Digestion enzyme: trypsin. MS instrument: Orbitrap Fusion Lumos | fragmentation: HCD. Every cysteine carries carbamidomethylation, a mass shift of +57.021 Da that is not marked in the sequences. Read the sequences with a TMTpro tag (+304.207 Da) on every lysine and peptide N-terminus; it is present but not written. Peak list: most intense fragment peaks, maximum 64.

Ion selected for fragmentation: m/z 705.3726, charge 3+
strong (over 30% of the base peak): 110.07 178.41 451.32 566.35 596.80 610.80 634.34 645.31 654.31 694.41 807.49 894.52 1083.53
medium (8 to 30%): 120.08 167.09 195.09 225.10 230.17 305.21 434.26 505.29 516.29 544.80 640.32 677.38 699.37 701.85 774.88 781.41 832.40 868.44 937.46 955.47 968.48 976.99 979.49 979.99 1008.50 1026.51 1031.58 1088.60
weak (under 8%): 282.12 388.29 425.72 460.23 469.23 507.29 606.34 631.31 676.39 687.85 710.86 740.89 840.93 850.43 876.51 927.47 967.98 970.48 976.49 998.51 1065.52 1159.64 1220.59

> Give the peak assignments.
{"y1": 451.32, "y2": 566.35, "y3": 694.41, "y4": 807.49, "y5": 894.52, "y6": 1031.58, "y6^2+": 516.29, "y7": 1088.60, "y7^2+": 544.80, "y8": 1159.64, "y11^2+": 740.89, "y13^2+": 840.93, "b1": 434.26, "b2": 505.29, "b3": 634.34, "b4": 781.41, "b5": 868.44, "b6": 955.47, "b7": 1026.51, "b8": 1083.53, "b9": 1220.59, "b9^2+": 610.80, "b10^2+": 654.31, "b11^2+": 710.86, "b12^2+": 774.88, "b13^2+": 832.40, "y3-H2O": 676.39, "y3-NH3": 677.38, "y5-H2O": 876.51, "y6-H2O^2+": 507.29, "b5-H2O": 850.43, "b6-H2O": 937.46, "b7-H2O": 1008.50, "b8-H2O": 1065.52, "b10-H2O^2+": 645.31, "b11-H2O^2+": 701.85, "a3": 606.34, "a6": 927.47, "a7": 998.51, "precursor-H2O^3+": 699.37, "internal GH-CO": 167.09, "internal GH": 195.09, "internal HS": 225.10, "internal GHS": 282.12, "imm. H": 110.07, "imm. F": 120.08, "tag ion": 305.21}

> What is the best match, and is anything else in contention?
{"EAEFSSAGHSLQDK": "firm"}